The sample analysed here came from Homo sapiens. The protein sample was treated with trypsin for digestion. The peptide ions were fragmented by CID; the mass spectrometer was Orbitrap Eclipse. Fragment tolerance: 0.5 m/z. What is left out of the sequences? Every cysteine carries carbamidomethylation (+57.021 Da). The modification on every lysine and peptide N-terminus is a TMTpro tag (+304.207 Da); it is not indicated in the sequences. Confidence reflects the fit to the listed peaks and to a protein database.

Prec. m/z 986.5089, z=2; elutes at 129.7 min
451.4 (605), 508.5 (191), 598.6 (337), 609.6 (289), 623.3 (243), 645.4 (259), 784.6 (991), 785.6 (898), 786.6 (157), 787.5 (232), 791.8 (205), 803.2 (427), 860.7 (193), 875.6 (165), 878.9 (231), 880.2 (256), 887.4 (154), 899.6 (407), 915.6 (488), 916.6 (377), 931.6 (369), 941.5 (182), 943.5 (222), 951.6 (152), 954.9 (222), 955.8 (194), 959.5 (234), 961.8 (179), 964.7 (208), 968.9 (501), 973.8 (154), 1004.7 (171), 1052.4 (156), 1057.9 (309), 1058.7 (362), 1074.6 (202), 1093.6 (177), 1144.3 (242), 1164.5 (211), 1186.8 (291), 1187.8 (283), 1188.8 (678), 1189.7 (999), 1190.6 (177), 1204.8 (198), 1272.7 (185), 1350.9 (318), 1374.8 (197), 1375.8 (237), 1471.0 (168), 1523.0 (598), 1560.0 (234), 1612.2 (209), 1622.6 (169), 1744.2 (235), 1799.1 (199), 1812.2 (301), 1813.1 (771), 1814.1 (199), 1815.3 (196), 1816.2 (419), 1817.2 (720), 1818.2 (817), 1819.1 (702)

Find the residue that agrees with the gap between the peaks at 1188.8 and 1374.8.
A difference of 186.0 is observed; it matches tryptophan (W), residue mass 186.1.

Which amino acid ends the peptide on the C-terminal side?
K, that is, lysine.

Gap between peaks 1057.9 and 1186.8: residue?
Here the gap is 128.9, a match for glutamate (E) with its residue mass of 129.0.

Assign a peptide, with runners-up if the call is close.
- GNFYEASDWFK (99%)

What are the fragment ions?
784.6,y3
1188.8,b8
451.4,y1
915.6,b5
899.6,y4
598.6,y2
1057.9,y6
1186.8,y7
623.3,b3
1374.8,b9

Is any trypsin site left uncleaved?
None were missed.